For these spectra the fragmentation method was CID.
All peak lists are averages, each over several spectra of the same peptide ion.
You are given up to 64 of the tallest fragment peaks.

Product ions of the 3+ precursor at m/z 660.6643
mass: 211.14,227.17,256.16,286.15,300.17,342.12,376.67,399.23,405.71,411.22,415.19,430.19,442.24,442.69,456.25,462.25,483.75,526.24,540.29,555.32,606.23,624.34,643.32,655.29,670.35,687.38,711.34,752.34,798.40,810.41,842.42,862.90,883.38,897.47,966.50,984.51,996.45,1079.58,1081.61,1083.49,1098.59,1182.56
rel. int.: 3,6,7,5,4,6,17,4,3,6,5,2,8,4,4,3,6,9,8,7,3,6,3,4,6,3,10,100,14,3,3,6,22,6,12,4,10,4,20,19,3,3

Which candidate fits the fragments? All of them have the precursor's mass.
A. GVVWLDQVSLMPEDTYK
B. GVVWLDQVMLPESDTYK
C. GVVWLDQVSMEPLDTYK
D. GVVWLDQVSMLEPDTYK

It is A, GVVWLDQVSLMPEDTYK. Series b and y, matched ions: 17 for A, 11 for B, 13 for C and 15 for D.

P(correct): 99%
Ions assigned: 256.16 b3; 286.15 int(VW); 300.17 int(WL); 342.12 int(PED); 376.67 y6²⁺; 399.23 int(VWL); 411.22 y3; 415.19 int(WLD); 430.19 int(DQVS); 442.24 b4; 526.24 y4; 555.32 b5; 606.23 int(PEDTY); 655.29 y5; 670.35 b6; 752.34 y6; 798.40 b7; 862.90 y14²⁺; 883.38 y7; 897.47 b8; 966.50 b9-H2O; 984.51 b9; 996.45 y8; 1079.58 b10-H2O; 1083.49 y9; 1182.56 y10